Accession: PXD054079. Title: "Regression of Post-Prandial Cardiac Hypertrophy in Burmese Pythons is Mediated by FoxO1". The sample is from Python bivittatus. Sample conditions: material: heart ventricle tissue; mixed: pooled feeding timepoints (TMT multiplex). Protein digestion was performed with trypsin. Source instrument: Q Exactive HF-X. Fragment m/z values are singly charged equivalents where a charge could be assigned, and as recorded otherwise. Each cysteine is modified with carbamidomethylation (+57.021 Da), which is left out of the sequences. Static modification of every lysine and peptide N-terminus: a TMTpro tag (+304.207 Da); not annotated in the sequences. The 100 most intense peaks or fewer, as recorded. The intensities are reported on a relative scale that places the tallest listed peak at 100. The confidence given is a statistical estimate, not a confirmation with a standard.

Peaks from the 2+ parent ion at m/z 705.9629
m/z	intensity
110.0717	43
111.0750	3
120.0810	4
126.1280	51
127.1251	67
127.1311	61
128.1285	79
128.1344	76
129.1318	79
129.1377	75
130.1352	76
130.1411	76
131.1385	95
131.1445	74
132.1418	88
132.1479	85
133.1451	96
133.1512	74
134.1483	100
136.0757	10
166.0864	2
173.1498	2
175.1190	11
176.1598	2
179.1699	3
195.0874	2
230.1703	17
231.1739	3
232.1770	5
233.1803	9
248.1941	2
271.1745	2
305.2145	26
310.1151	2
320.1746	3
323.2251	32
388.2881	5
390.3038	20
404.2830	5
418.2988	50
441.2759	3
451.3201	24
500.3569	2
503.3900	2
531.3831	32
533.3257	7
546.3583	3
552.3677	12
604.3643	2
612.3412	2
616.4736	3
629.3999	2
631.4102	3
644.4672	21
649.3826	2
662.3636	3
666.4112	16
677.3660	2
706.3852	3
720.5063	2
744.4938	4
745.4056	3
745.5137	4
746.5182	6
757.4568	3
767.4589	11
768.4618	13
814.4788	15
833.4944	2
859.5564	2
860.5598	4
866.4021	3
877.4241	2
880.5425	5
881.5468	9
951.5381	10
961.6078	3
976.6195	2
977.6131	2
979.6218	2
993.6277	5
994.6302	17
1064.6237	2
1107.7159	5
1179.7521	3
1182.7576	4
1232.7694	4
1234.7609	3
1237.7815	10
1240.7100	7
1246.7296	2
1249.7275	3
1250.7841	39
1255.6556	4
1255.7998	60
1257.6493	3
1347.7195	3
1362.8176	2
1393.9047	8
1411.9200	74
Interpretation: ILLTNTK
Match confidence: 99%
Not ruled out: -
Modifications: only the fixed ones | Matched intensity: 73% | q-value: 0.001 | Source protein: Mevalonate kinase (MVK, A0A9F5N5F3) | Taxon: Python bivittatus | Order not fixed by the main ion series: none
Assigned peaks: 126.1280 tag reporter | 127.1251 tag reporter | 127.1311 tag reporter | 128.1285 tag reporter | 128.1344 tag reporter | 129.1318 tag reporter | 129.1377 tag reporter | 130.1352 tag reporter | 130.1411 tag reporter | 131.1385 tag reporter | 131.1445 tag reporter | 132.1418 tag reporter | 132.1479 tag reporter | 133.1451 tag reporter | 133.1512 tag reporter | 134.1483 tag reporter | 305.2145 cleaved tag | 390.3038 a1 | 418.2988 b1 | 451.3201 y1 | 503.3900 a2 | 531.3831 b2 | 552.3677 y2 | 616.4736 a3 | 644.4672 b3 | 649.3826 y3-NH3 | 666.4112 y3 | 745.5137 b4 | 767.4589 y4 | 859.5564 b5 | 880.5425 y5 | 993.6277 y6